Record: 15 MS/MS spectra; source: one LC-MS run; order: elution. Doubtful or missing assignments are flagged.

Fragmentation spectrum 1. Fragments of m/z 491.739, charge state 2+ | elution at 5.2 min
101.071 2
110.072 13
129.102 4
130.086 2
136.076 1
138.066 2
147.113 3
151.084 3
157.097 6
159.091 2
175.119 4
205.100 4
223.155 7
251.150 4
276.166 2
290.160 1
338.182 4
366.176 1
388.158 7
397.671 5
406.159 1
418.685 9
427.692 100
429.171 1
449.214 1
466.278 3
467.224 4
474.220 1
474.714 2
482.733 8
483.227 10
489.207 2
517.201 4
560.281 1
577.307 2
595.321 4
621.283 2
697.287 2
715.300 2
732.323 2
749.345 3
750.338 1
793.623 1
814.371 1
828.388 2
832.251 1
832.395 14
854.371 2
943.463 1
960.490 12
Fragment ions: [(147.113, "y_1+ +K"), (466.278, "y_3+ +YR"), (595.321, "y_4+ +E"), (732.323, "y_5+ +D[Cation:Na]"), (251.150, "b_2+ +HI"), (388.158, "b_3+ +D[Cation:Na]"), (517.201, "b_4+ +E"), (418.685, "b_6++ +YR"), (129.102, "y_1-H2O+"), (130.086, "y_1-NH3+"), (577.307, "y_4-H2O+"), (715.300, "y_5-NH3+"), (828.388, "y_6-NH3+"), (223.155, "a_2+"), (489.207, "a_4+"), (482.733, "parent-H2O++"), (483.227, "parent-NH3++"), (449.214, "EYR internal"), (110.072, "imm H"), (136.076, "imm Y")]
Proposed peptides:
* HIDEYRK, carrying a sodium ion in place of a proton (+21.982 Da) at an undetermined site 0.90

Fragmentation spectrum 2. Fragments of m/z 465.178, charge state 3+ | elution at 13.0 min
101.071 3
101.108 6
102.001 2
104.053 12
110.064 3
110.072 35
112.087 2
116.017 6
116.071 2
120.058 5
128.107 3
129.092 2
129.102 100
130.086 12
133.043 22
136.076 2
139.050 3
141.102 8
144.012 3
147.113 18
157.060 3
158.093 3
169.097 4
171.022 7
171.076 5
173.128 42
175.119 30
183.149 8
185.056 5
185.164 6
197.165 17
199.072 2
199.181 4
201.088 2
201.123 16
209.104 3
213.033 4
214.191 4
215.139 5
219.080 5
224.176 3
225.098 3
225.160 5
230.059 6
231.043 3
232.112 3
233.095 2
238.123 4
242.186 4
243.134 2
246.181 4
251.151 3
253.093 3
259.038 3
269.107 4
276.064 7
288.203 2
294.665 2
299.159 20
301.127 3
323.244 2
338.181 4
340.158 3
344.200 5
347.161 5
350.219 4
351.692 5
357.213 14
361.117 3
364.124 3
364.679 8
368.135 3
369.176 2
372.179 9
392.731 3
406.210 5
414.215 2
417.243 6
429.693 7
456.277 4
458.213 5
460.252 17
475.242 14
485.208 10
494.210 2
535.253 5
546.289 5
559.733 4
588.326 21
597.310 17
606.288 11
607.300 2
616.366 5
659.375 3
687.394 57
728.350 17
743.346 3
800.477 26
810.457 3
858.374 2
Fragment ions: [(147.113, "y_1+ +K"), (246.181, "y_2+ +V"), (406.210, "y_3+ +C[Carbamidomethyl]"), (535.253, "y_4+ +E"), (606.288, "y_5+ +A"), (743.346, "y_6+ +H"), (372.179, "y_6++"), (858.374, "y_7+ +D"), (429.693, "y_7++"), (494.210, "y_8++ +E"), (559.733, "y_9++ +M"), (276.064, "b_2+ +C[Carbamidomethyl]D"), (129.102, "y_1-H2O+"), (130.086, "y_1-NH3+"), (485.208, "y_8-H2O++"), (133.043, "a_1+"), (361.117, "AEC[Carbamidomethyl] internal"), (101.108, "imm K"), (104.053, "imm M"), (110.072, "imm H")]
Proposed peptides:
* C[Carbamidomethyl]DMEDHAEC[Carbamidomethyl]VK 0.99
Modified residues: carbamidomethylation on C1 and carbamidomethylation on C9

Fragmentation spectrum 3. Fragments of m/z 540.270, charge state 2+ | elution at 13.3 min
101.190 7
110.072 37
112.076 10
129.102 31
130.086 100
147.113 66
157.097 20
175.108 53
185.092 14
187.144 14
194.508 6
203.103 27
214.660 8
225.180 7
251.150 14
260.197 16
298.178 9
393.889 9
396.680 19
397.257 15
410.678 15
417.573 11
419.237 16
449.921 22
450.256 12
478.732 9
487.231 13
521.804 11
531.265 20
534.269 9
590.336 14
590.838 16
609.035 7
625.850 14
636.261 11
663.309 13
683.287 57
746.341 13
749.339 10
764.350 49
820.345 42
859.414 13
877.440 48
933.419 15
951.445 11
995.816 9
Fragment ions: [(147.113, "y_1+ +K"), (260.197, "y_2+ +L"), (397.257, "y_3+ +H"), (534.269, "y_4+ +D[Cation:Na]"), (663.309, "y_5+ +E"), (764.350, "y_6+ +T"), (877.440, "y_7+ +I"), (203.103, "b_2+ +TT"), (683.287, "b_6+"), (820.345, "b_7+ +H"), (410.678, "b_7++"), (129.102, "y_1-H2O+"), (130.086, "y_1-NH3+"), (746.341, "y_6-H2O+"), (185.092, "b_2-H2O+"), (298.178, "b_3-H2O+"), (175.108, "a_2+"), (531.265, "parent-H2O++"), (251.150, "HL internal"), (110.072, "imm H")]
Proposed peptides:
* TTITEDHLK with a sodium ion in place of a proton (+21.982 Da) (unlocalised) 0.90

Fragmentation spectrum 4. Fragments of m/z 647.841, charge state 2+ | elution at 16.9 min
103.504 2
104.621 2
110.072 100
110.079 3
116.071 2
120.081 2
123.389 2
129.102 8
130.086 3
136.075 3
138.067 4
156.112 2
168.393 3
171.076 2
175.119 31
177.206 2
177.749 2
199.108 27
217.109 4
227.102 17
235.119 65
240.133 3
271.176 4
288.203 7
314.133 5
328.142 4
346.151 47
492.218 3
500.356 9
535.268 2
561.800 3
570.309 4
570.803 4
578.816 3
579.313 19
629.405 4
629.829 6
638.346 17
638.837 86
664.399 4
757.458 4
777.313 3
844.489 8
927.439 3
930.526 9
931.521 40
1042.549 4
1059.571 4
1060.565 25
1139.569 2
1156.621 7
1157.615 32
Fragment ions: [(175.119, "y_1+ +R"), (288.203, "y_2+ +L"), (500.356, "y_4+ +VI"), (629.405, "y_5+ +Q[Deamidated]"), (757.458, "y_6+ +Q"), (844.489, "y_7+ +S"), (931.521, "y_8+ +S"), (1060.565, "y_9+ +E"), (1157.615, "y_10+ +P"), (579.313, "y_10++"), (235.119, "b_2+ +HP"), (271.176, "y_2-NH3+"), (1042.549, "y_9-H2O+"), (570.309, "y_10-H2O++"), (570.803, "y_10-NH3++"), (217.109, "b_2-H2O+"), (346.151, "b_3-H2O+"), (777.313, "b_7-H2O+"), (638.837, "parent-H2O++"), (199.108, "PE-CO internal"), (227.102, "PE internal"), (314.133, "PES internal"), (110.072, "imm H")]
Proposed peptides:
* HPESSQQ[Deamidated]VILR 0.95
Modified residues: deamidation on Q7

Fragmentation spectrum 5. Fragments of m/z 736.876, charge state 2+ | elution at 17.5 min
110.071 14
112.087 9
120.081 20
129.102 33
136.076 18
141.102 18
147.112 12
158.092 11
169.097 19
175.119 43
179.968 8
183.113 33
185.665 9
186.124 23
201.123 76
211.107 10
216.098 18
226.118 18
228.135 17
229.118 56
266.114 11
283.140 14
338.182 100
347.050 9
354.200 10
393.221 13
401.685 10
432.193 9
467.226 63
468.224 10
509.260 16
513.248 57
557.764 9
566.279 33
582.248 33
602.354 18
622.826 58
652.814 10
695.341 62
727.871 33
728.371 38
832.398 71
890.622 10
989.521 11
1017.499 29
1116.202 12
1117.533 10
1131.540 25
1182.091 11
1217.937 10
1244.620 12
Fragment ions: [(175.119, "y_1+ +R"), (338.182, "y_2+ +Y"), (467.226, "y_3+ +E"), (582.248, "y_4+ +D"), (695.341, "y_5+ +I"), (832.398, "y_6+ +H"), (1017.499, "y_7+ +K[Carbamidomethyl]"), (509.260, "y_7++"), (1131.540, "y_8+ +N"), (566.279, "y_8++"), (1244.620, "y_9+ +L"), (622.826, "y_9++"), (229.118, "b_2+ +EV"), (158.092, "y_1-NH3+"), (557.764, "y_8-NH3++"), (211.107, "b_2-H2O+"), (989.521, "b_8-NH3+"), (201.123, "a_2+"), (727.871, "parent-H2O++"), (728.371, "parent-NH3++"), (228.135, "LN internal"), (110.071, "imm H"), (112.087, "imm R-NH3"), (136.076, "imm Y")]
Proposed peptides:
* EVLNK[Carbamidomethyl]HIDEYR 0.75

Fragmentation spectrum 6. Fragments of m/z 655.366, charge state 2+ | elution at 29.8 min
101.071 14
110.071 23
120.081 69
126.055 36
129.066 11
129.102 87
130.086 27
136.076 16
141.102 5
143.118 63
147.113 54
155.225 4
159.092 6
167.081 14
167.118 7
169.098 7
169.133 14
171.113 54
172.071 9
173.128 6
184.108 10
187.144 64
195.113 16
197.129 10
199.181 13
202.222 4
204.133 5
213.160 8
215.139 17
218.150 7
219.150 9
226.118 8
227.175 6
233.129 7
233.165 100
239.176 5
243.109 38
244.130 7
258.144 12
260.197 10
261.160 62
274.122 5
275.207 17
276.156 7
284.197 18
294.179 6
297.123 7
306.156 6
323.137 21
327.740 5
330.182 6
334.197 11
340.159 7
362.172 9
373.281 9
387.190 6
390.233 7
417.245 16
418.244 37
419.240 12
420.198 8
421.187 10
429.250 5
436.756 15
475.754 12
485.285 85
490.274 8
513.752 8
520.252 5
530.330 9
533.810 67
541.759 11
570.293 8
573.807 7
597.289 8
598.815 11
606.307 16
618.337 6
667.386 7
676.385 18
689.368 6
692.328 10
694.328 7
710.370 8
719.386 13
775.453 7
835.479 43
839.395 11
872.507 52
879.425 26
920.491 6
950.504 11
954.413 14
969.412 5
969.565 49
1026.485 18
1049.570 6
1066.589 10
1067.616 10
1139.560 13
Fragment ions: [(147.113, "y_1+ +K"), (218.150, "y_2+ +A"), (417.245, "y_4+ +AQ"), (530.330, "y_5+ +I"), (667.386, "y_6+ +H"), (334.197, "y_6++"), (835.479, "y_8+ +PA"), (418.244, "y_8++"), (950.504, "y_9+ +D"), (475.754, "y_9++"), (1049.570, "y_10+ +V"), (261.160, "b_2+ +IF"), (129.102, "y_1-H2O+"), (130.086, "y_1-NH3+"), (573.807, "b_11-NH3++"), (233.165, "a_2+"), (306.156, "PAH internal"), (362.172, "FVD internal"), (419.240, "PAHI internal"), (490.274, "PAHIA internal"), (618.337, "PAHIAQ internal"), (101.071, "imm Q"), (110.071, "imm H"), (120.081, "imm F")]
Proposed peptides:
* IFVDPAHIAQAK 0.98
Modified residues: none
Further peaks fit a co-eluting peptide: AGNPPPVTSDLLK, charge 2, m/z 654.86; its peaks: b_2+ 129.066, b_3+ 243.109, y_2+ 260.197, b_4+ 340.159, y_3+ 373.281, y_6+ 676.385, y_7+ 775.453, y_8+ 872.507, y_9+ 969.565

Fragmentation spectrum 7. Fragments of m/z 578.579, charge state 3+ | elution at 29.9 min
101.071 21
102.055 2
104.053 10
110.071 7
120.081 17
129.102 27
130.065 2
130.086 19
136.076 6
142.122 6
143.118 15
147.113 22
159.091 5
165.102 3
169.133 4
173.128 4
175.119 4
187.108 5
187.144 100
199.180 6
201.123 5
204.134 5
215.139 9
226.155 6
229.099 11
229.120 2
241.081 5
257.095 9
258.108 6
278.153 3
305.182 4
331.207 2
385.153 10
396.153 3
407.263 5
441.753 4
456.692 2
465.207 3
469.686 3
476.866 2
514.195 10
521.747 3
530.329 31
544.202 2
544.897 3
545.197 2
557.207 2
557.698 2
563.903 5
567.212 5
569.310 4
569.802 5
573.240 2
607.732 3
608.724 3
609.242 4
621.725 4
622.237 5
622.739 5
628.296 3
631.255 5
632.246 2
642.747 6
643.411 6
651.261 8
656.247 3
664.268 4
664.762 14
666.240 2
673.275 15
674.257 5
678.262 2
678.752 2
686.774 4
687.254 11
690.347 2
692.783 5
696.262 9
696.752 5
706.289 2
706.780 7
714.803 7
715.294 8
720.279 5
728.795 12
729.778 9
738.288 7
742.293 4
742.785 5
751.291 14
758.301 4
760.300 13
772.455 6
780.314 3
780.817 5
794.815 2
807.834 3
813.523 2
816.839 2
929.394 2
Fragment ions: [(147.113, "y_1+ +K"), (278.153, "y_2+ +M"), (760.300, "y_12++"), (816.839, "y_13++ +I"), (544.897, "y_13+++"), (215.139, "b_2+ +TI"), (664.762, "b_11++"), (728.795, "b_12++ +Q"), (129.102, "y_1-H2O+"), (130.086, "y_1-NH3+"), (751.291, "y_12-H2O++"), (807.834, "y_13-H2O++"), (656.247, "b_11-NH3++"), (720.279, "b_12-NH3++"), (187.144, "a_2+"), (101.071, "imm Q"), (102.055, "imm E"), (104.053, "imm M"), (110.071, "imm H"), (120.081, "imm F")]
Proposed peptides:
* TIEEHFTNFGNQMK with a calcium ion in place of two protons (+37.947 Da); the site is not settled 0.40

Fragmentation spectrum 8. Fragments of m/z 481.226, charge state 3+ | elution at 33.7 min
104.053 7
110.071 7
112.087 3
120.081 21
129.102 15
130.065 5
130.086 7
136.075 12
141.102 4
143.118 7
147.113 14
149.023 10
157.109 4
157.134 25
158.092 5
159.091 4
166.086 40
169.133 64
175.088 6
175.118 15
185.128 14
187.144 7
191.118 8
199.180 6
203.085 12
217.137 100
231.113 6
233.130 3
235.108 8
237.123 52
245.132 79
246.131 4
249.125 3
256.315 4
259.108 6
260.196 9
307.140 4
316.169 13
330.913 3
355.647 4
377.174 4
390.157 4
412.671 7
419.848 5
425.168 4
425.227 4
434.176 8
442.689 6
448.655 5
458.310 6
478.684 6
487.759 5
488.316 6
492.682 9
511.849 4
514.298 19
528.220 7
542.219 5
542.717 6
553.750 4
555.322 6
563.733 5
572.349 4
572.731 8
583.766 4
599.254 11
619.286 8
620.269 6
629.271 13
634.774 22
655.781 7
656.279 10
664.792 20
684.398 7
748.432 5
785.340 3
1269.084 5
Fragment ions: [(175.118, "y_1+ +R"), (458.310, "y_4+ +VLA"), (572.349, "y_5+ +N"), (572.731, "y_9++"), (629.271, "y_10++ +I"), (419.848, "y_10+++"), (664.792, "y_11++ +A"), (185.128, "b_2+ +LA"), (157.109, "y_1-H2O+"), (158.092, "y_1-NH3+"), (555.322, "y_5-NH3+"), (563.733, "y_9-H2O++"), (620.269, "y_10-H2O++"), (655.781, "y_11-H2O++"), (656.279, "y_11-NH3++"), (157.134, "a_2+"), (104.053, "imm M"), (112.087, "imm R-NH3")]
Proposed peptides:
* LAIMENC[Carbamidomethyl]NVLAR, carrying a calcium ion in place of two protons (+37.947 Da) at an undetermined site 0.90

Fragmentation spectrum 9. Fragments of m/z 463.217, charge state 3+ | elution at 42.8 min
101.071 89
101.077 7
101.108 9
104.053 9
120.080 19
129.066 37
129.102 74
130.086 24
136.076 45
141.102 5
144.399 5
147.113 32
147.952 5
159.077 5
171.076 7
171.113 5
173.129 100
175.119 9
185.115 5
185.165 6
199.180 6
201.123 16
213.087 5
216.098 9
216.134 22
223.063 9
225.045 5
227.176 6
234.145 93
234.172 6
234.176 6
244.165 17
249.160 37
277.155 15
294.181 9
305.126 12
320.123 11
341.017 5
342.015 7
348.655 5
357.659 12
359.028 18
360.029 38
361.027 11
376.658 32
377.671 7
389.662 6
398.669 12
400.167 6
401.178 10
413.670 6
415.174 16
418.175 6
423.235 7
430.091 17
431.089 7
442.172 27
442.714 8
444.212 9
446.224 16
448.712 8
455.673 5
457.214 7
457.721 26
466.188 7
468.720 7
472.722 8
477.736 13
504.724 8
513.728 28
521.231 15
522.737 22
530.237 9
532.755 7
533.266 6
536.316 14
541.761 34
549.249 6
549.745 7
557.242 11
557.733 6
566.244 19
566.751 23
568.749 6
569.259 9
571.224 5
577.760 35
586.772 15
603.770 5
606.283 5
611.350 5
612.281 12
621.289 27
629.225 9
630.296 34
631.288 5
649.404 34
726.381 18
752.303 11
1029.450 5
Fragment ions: none
Proposed peptides: not identified

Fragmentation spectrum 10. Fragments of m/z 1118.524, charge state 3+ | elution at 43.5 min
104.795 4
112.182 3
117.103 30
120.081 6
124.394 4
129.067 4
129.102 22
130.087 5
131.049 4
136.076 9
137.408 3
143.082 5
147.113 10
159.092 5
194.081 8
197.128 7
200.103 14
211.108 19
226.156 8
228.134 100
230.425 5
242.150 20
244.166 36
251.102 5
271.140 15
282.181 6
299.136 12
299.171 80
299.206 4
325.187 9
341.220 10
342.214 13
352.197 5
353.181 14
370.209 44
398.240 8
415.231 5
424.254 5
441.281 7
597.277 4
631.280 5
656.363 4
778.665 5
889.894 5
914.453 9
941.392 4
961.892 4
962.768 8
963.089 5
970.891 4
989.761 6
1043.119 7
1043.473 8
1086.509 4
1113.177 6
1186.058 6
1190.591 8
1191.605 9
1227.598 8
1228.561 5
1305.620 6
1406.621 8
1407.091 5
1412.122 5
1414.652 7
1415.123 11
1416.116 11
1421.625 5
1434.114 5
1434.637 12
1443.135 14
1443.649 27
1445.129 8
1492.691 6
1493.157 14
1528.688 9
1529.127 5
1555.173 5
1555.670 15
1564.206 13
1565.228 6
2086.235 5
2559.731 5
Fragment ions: [(147.113, "y_1+ +K"), (244.166, "y_2+ +P"), (415.231, "y_4+ +GN"), (656.363, "y_6+ +LQ"), (914.453, "y_8+ +EE"), (1190.591, "y_10+ +YI"), (1305.620, "y_11+ +D"), (1414.652, "y_26++"), (1443.135, "y_27++ +G"), (1492.691, "y_28++ +V"), (228.134, "b_2+ +VQ"), (299.171, "b_3+ +A"), (370.209, "b_4+ +A"), (129.102, "y_1-H2O+"), (130.087, "y_1-NH3+"), (226.156, "y_2-H2O+"), (1434.637, "y_27-NH3++"), (211.108, "b_2-NH3+"), (352.197, "b_4-H2O+"), (353.181, "b_4-NH3+"), (342.214, "a_4+"), (143.082, "AA internal"), (200.103, "QA internal"), (242.150, "LQ internal"), (271.140, "QAA internal"), (325.187, "AVGP internal"), (136.076, "imm Y"), (1191.605, "y_10+ M+1"), (1443.649, "y_27++ M+1")]
Proposed peptides:
* VQAAVGPMTESLGEGQGQAAKDYIEELQGNPK and a calcium ion in place of two protons (+37.947 Da), position not fixed by the fragments 0.40

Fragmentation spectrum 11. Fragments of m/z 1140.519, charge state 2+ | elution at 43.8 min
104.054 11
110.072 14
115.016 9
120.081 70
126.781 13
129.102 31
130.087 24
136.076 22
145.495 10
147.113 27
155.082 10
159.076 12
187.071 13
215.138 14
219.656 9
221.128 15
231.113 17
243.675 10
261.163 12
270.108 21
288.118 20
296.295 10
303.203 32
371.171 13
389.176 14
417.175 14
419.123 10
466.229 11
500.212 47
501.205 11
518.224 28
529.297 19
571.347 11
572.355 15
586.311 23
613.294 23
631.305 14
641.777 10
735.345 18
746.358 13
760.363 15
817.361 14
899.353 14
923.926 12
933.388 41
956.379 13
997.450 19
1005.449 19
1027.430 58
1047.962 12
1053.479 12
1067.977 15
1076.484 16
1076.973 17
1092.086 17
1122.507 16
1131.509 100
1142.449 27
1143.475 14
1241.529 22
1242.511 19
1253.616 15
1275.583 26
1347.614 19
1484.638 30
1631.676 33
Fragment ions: [(147.113, "y_1+ +K"), (303.203, "y_3+ +GV"), (529.297, "y_5+ +PE"), (586.311, "y_6+ +G"), (746.358, "y_7+ +C[Carbamidomethyl]"), (1005.449, "y_10+ +AGM"), (1142.449, "y_11+ +D[Cation:Na]"), (1241.529, "y_12+ +V"), (1484.638, "y_14+ +DK"), (187.071, "b_2+ +EG"), (288.118, "b_3+ +T"), (1275.583, "b_11+"), (129.102, "y_1-H2O+"), (130.087, "y_1-NH3+"), (270.108, "b_3-H2O+"), (417.175, "b_4-H2O+"), (518.224, "b_5-H2O+"), (631.305, "b_6-H2O+"), (159.076, "a_2+"), (1131.509, "parent-H2O++"), (155.082, "GP internal"), (215.138, "TL internal"), (104.054, "imm M"), (120.081, "imm F")]
Proposed peptides:
* EGTFTLFDKVDAGMC[Carbamidomethyl]GPEGVK, carrying a sodium ion in place of a proton (+21.982 Da) at an undetermined site 0.90
Protein match: Hemopexin (hpxa, A0A1S3PQV6)

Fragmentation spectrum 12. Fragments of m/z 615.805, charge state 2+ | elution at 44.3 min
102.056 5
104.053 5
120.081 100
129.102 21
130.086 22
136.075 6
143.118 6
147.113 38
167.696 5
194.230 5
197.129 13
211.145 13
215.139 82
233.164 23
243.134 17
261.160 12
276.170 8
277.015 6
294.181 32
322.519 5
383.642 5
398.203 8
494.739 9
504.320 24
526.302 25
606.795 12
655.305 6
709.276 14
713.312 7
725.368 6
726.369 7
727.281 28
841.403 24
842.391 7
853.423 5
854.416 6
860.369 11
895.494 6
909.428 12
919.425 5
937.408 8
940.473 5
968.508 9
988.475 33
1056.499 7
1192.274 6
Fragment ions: [(147.113, "y_1+ +K"), (294.181, "y_2+ +F"), (504.320, "y_4+ +PL"), (841.403, "y_7+ +AE[Cation:Na]D"), (988.475, "y_8+ +F"), (494.739, "y_8++"), (243.134, "b_2+ +EL"), (727.281, "b_6+"), (129.102, "y_1-H2O+"), (130.086, "y_1-NH3+"), (276.170, "y_2-H2O+"), (709.276, "b_6-H2O+"), (919.425, "b_8-H2O+"), (102.056, "a_1+"), (215.139, "a_2+"), (606.795, "parent-H2O++"), (211.145, "PL internal"), (233.164, "LF-CO internal"), (261.160, "LF internal"), (120.081, "imm F")]
Proposed peptides:
* ELFAEDPLFK and a sodium ion in place of a proton (+21.982 Da), position not fixed by the fragments 0.90
Protein match: Fetuin B (fetub, A0A1S3KK24)

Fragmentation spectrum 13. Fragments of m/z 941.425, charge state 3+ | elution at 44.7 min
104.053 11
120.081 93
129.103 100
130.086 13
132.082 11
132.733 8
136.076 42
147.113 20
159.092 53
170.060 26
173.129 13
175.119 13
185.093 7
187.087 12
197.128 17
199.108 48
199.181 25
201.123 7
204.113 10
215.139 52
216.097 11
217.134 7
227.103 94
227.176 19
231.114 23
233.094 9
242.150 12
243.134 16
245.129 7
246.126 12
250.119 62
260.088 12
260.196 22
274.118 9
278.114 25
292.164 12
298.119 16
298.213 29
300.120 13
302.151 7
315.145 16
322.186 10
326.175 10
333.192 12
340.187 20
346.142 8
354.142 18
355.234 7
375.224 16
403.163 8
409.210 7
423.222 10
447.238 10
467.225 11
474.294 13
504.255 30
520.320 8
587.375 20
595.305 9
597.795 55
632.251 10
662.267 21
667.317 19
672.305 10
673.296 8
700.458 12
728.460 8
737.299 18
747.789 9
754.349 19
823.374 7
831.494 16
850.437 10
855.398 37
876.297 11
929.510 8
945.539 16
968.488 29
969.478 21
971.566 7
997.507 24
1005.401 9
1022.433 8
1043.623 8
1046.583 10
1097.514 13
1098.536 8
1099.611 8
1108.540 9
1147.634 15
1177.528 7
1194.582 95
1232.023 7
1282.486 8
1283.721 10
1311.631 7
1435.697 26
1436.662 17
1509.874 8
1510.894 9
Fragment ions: [(147.113, "y_1+ +K"), (333.192, "y_2+ +W"), (447.238, "y_3+ +N"), (504.255, "y_4+ +G"), (667.317, "y_5+ +Y"), (754.349, "y_6+ +S"), (855.398, "y_7+ +T"), (968.488, "y_8+ +I"), (1097.514, "y_9+ +E"), (1194.582, "y_10+ +P"), (597.795, "y_10++"), (278.114, "b_2+ +NY"), (1022.433, "b_9+"), (129.103, "y_1-H2O+"), (130.086, "y_1-NH3+"), (1005.401, "b_9-NH3+"), (632.251, "b_12-H2O++"), (250.119, "a_2+"), (260.088, "SGD internal"), (340.187, "PEI internal"), (104.053, "imm M"), (120.081, "imm F"), (136.076, "imm Y"), (159.092, "imm W")]
Proposed peptides:
* NYKPDN[Deamidated]GMTSGDFTVPEITSYGNWK 0.95
Modified residues: deamidation on N6; Protein match: Complement C3 isoform X1 (LOC106564830, A0A1S3L7F1)

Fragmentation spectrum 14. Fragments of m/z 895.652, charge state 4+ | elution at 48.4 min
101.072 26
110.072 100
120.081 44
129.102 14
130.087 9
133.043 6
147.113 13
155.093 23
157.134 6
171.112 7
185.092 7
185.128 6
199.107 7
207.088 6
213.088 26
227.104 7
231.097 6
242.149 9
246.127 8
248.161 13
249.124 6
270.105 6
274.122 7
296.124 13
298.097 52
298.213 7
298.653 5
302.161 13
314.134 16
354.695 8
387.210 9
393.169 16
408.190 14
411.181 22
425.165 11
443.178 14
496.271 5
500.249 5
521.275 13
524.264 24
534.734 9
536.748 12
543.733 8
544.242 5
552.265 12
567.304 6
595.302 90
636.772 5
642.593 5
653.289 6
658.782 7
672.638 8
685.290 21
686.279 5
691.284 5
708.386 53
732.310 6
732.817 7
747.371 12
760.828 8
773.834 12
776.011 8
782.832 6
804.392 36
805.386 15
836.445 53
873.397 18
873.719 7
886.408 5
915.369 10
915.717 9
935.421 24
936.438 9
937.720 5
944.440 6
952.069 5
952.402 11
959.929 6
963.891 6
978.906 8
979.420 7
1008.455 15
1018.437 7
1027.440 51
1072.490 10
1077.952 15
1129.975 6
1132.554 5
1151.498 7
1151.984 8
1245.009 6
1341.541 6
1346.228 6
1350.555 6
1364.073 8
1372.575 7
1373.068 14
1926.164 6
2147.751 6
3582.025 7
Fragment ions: [(147.113, "y_1+ +K"), (248.161, "y_2+ +T"), (408.190, "y_3+ +C[Carbamidomethyl]"), (521.275, "y_4+ +L"), (747.371, "y_6+ +PE"), (804.392, "y_7+ +G"), (935.421, "y_8+ +M"), (1072.490, "y_9+ +H"), (536.748, "y_9++"), (959.929, "y_17++"), (1008.455, "y_18++ +P"), (672.638, "y_18+++"), (1372.575, "y_24++"), (298.097, "b_2+ +HC[Carbamidomethyl]"), (411.181, "b_3+ +I"), (524.264, "b_4+ +L"), (595.302, "b_5+ +A"), (708.386, "b_6+ +I"), (354.695, "b_6++"), (836.445, "b_7+ +Q"), (543.733, "b_9++ +PD[Cation:Ca]"), (658.782, "b_11++ +TE"), (732.310, "b_12++ +F"), (782.832, "b_13++ +T"), (129.102, "y_1-H2O+"), (130.087, "y_1-NH3+"), (1364.073, "y_24-NH3++"), (393.169, "b_3-H2O+"), (534.734, "b_9-H2O++"), (773.834, "b_13-H2O++"), (270.105, "a_2+"), (496.271, "a_4+"), (567.304, "a_5+"), (157.134, "LA-CO internal"), (171.112, "TP-CO internal"), (185.128, "LA internal"), (199.107, "TP internal"), (213.088, "TE-H2O internal"), (227.104, "PE internal"), (231.097, "TE internal"), (242.149, "IQ internal"), (246.127, "C[Carbamidomethyl]I-CO internal"), (249.124, "FT internal"), (274.122, "C[Carbamidomethyl]I internal"), (298.213, "ILA internal"), (552.265, "PPELD internal"), (101.072, "imm Q"), (110.072, "imm H"), (120.081, "imm F"), (133.043, "imm C(cam)"), (732.817, "b_12++ M+1"), (1373.068, "y_24++ M+1")]
Proposed peptides:
* HC[Carbamidomethyl]ILAIQPDTEFTPPELDASSFHMGPELC[Carbamidomethyl]TK plus a calcium ion in place of two protons (+37.947 Da), site not determined 0.90

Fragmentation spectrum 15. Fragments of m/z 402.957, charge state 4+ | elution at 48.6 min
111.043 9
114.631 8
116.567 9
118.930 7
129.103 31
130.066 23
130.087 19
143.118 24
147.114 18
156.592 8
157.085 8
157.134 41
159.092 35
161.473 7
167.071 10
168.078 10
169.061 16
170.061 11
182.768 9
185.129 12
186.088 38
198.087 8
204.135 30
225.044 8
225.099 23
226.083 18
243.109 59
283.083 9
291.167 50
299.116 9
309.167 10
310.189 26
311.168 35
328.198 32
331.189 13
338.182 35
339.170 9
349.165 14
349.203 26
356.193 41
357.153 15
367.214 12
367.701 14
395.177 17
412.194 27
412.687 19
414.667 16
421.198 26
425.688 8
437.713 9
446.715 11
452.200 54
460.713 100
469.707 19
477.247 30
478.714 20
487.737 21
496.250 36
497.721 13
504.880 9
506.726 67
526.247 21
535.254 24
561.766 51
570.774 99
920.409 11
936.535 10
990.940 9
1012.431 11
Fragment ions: [(147.114, "y_1+ +K"), (204.135, "y_2+ +G"), (291.167, "y_3+ +S"), (477.247, "y_4+ +W"), (478.714, "y_8++"), (535.254, "y_9++ +I"), (570.774, "y_10++ +A"), (186.088, "b_2+ +QG"), (243.109, "b_3+ +G"), (356.193, "b_4+ +I"), (920.409, "b_9+"), (129.103, "y_1-H2O+"), (130.087, "y_1-NH3+"), (469.707, "y_8-H2O++"), (526.247, "y_9-H2O++"), (561.766, "y_10-H2O++"), (168.078, "b_2-H2O+"), (169.061, "b_2-NH3+"), (225.099, "b_3-H2O+"), (226.083, "b_3-NH3+"), (338.182, "b_4-H2O+"), (339.170, "b_4-NH3+"), (328.198, "a_4+"), (157.134, "IA-CO internal"), (185.129, "IA internal"), (159.092, "imm W")]
Proposed peptides:
* QGGIIAIDNVLWSGK, carrying a calcium ion in place of two protons (+37.947 Da) at an undetermined site 0.90

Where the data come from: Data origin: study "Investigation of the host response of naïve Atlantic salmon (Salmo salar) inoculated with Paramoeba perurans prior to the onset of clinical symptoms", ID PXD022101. This one is from Salmo salar. The sample: material: blood serum. Protein digestion was performed with trypsin. How were the spectra acquired? On Q Exactive, using HCD.